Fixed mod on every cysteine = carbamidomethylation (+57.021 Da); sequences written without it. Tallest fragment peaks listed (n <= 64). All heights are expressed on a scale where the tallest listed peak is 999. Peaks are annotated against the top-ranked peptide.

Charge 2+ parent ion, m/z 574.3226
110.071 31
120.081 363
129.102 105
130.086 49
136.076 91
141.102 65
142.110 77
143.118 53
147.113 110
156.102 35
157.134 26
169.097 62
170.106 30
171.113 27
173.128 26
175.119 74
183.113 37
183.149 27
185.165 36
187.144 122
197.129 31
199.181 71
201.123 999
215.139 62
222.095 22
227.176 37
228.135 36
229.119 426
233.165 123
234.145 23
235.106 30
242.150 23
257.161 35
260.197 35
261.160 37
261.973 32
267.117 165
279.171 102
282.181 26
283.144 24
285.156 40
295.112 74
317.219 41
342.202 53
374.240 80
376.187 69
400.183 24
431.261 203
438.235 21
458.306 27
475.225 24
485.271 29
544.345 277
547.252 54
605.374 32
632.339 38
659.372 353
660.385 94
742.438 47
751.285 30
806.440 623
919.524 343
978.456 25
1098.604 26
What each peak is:
| m/z | ion |
|---|---|
| 147.113 | y1+ |
| 260.197 | y2+ |
| 317.219 | y3+ |
| 374.240 | y4+ |
| 431.261 | y5+ |
| 544.345 | y6+ |
| 659.372 | y7+ |
| 806.440 | y8+ |
| 919.524 | y9+ |
| 229.119 | b2+ |
| 342.202 | b3+ |
| 129.102 | y1-H2O+ |
| 130.086 | y1-NH3+ |
| 201.123 | a2+ |
| 143.118 | int. IG-CO |
| 171.113 | int. IG |
| 199.181 | int. II-CO |
| 227.176 | int. II |
| 228.135 | int. IGG |
| 233.165 | int. IF-CO |
| 261.160 | int. IF |
| 285.156 | int. IGGG |
| 376.187 | int. IFD |
| 120.081 | Imm-F |
Peptide candidates:
* DIIFDIGGGIK - firm, 99%
Calculated mass: 1146.6285 Da; Cleavages seen: 9 of 10; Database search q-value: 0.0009; Precursor neutral mass: 1146.631 Da

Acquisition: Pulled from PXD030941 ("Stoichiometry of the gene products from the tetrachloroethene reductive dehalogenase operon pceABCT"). This sample is of Dehalobacter restrictus origin. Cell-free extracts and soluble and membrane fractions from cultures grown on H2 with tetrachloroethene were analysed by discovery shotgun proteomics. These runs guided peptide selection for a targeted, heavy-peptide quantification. Protein cleavage by trypsin. Fragmentation by HCD; spectra measured on Orbitrap Exploris 480.